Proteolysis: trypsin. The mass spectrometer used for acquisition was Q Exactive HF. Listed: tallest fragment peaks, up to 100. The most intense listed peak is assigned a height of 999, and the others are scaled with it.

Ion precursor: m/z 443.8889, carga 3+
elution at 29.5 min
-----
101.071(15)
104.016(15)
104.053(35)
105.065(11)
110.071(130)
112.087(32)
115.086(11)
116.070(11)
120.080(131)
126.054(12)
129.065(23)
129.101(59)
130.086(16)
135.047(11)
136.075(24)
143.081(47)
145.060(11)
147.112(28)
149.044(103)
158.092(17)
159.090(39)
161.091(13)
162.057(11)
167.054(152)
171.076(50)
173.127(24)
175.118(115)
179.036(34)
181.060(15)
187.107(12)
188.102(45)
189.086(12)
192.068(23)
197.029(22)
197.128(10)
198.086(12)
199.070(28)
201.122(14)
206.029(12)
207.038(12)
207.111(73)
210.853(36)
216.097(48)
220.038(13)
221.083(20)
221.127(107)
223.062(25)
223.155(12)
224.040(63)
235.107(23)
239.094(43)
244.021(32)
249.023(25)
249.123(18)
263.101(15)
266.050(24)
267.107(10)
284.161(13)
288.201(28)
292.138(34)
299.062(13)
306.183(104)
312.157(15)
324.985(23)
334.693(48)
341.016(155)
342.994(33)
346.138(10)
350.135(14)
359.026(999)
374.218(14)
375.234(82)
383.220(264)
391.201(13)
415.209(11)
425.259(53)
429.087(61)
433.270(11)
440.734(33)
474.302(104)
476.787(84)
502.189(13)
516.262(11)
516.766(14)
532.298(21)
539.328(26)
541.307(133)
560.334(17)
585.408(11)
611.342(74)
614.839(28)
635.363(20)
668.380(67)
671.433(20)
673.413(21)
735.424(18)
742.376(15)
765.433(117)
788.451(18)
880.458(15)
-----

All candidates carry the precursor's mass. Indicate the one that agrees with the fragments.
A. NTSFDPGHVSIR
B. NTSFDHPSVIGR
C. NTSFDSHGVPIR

A, NTSFDPGHVSIR. Matched fragment ions of the b and y series: 12 for A, 6 for B and 7 for C.

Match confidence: 99%
Interpreted peaks: 110.071: imm H, 112.087: imm R-NH3, 120.080: imm F, 158.092: y1-NH3, 175.118: y1, 188.102: a2, 198.086: b2-H2O, 199.070: b2-NH3, 216.097: b2, 288.201: y2, 292.138: int. PGH, 306.183: y5(2+), 334.693: y6(2+), 350.135: int. SFD, 374.218: y7-H2O(2+), 375.234: y3, 383.220: y7(2+), 440.734: y8(2+), 474.302: y4, 668.380: y6, 765.433: y7, 880.458: y8